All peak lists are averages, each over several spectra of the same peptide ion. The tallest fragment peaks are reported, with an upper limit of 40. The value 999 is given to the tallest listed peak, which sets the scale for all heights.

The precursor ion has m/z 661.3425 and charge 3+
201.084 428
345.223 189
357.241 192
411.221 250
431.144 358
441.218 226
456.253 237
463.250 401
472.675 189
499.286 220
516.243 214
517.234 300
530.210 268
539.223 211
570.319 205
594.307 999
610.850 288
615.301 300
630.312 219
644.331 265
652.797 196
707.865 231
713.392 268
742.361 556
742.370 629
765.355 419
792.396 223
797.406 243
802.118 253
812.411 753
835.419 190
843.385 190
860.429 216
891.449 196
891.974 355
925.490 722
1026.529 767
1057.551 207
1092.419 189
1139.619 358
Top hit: AEIDEWVITLAFPHGQR, 90%
PTMs: none
Elemental formula: C91H136N24O26
Theoretical neutral mass: 1981.0058 Da
Cleavages seen: 6 of 16
What each peak is: 594.307 [y5], 812.411 [y7], 925.490 [y8], 463.250 [y8^2+], 1026.529 [y9], 1139.619 [y10], 570.319 [y10^2+], 891.449 [y15^2+], 201.084 [b2], 843.385 [b7], 610.850 [y11-H2O^2+]

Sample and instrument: The sample material stems from Zea mays. Fragmented by CID.